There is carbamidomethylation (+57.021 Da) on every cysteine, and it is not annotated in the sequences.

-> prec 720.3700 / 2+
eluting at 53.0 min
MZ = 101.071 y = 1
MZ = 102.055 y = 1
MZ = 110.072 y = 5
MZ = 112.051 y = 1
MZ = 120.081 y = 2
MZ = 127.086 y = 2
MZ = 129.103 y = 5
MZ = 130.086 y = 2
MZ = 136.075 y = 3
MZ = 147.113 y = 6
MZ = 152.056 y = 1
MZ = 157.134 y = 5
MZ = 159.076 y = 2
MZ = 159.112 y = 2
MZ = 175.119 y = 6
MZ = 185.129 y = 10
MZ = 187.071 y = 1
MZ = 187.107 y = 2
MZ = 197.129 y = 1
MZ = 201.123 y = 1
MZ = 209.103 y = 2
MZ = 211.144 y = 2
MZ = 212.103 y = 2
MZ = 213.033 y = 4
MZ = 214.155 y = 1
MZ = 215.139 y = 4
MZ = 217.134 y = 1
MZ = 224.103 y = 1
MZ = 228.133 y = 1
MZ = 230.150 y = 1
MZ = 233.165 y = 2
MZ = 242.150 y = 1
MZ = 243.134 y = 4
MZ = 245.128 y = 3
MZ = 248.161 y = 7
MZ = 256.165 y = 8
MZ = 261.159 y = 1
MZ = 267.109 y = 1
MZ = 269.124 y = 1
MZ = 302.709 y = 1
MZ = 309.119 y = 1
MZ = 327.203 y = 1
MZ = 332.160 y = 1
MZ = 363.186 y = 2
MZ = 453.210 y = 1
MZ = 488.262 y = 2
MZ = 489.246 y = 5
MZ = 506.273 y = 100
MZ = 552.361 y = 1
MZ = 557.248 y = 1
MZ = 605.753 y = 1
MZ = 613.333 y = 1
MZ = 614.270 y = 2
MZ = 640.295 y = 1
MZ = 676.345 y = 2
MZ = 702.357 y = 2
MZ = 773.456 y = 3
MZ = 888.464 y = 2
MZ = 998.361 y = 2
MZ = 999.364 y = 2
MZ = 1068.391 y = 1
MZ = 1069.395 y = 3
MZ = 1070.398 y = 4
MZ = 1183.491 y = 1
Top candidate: SVEHVFQHLDTK (0.90)
Molecular formula: C64H98N18O20
Calculated mass: 1438.7205 Da
Bond coverage: 7 of 11
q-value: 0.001
Residues whose order the peaks leave open: S1-V2, E3-H4, F6-Q7, H8-L9
Fragment annotation: 101.07 (imm(Q)), 102.06 (imm(E)), 110.07 (imm(H)), 120.08 (imm(F)), 129.10 (y1-H2O), 130.09 (y1-NH3), 147.11 (y1), 159.11 (a2), 187.11 (b2), 230.15 (y2-H2O), 248.16 (y2), 363.19 (y3), 453.21 (b4), 613.33 (y5), 888.46 (y7)

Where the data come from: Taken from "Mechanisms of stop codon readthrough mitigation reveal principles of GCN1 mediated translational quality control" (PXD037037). The study covers Caenorhabditis elegans and Homo sapiens. Proteolysis was carried out with trypsin. MS instrument: Q Exactive HF | fragmentation: HCD.